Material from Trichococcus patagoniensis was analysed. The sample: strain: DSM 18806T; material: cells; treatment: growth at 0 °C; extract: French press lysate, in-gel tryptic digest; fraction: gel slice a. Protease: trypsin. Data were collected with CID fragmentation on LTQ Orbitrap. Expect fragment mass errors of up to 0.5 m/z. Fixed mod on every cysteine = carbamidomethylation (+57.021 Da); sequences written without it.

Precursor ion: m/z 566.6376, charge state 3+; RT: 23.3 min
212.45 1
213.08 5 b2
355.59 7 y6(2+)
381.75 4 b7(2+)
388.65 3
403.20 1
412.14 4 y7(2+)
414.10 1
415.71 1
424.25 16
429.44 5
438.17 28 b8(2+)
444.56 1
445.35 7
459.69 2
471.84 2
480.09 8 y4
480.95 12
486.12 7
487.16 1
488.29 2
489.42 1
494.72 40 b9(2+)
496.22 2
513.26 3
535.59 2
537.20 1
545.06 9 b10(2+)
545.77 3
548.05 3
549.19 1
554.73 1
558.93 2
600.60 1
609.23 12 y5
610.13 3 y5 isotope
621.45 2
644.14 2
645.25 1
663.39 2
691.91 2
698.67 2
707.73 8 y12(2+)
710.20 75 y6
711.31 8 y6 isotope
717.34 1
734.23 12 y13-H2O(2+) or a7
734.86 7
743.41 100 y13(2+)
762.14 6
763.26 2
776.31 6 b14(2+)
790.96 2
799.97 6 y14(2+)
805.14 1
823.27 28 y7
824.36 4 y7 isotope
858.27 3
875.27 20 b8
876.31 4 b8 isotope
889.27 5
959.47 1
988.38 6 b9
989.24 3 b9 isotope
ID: VLAVHNQLITEDM(ox)AK (confident)
Theoretical neutral mass: 1696.8818 Da
Mass error: +5.4 ppm
Matched intensity: 76%
Bonds covered: 9 of 14
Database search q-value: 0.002
Precursor neutral mass: 1696.891 Da